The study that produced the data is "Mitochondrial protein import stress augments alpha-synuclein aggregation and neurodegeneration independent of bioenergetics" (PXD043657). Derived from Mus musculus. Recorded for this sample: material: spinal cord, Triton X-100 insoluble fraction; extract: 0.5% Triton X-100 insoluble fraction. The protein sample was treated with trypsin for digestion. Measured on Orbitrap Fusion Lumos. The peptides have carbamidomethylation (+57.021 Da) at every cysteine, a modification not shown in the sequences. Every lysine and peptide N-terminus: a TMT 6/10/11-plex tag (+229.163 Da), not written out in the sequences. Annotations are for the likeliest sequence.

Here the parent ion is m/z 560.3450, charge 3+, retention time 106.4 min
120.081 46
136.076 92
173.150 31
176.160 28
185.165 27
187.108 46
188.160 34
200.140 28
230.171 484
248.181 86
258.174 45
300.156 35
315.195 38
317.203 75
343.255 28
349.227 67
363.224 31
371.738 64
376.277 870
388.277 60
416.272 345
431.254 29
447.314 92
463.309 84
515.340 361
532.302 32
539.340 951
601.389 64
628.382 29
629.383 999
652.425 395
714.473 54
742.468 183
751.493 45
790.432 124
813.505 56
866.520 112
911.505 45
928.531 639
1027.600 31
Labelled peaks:
376.277: y1
539.340: y2
652.425: y3
751.493: y4
866.520: y5
317.203: b1
416.272: b2
515.340: b3
629.383: b4
742.468: b5
813.505: b6
928.531: b7
1027.600: b8
911.505: b7-17
388.277: a2
601.389: a4
714.473: a5
300.156: internal LAD
136.076: imm Y
230.171: intact tag
Match: SVVNLADVIYK - 99%
Theoretical neutral mass: 1678.0071 Da; Mass error: +3.6 ppm; Explained intensity: 86%; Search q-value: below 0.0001; From protein: Disintegrin and metalloproteinase domain-containing protein 11 (Adam11, Q9R1V4); Order taken from the database: none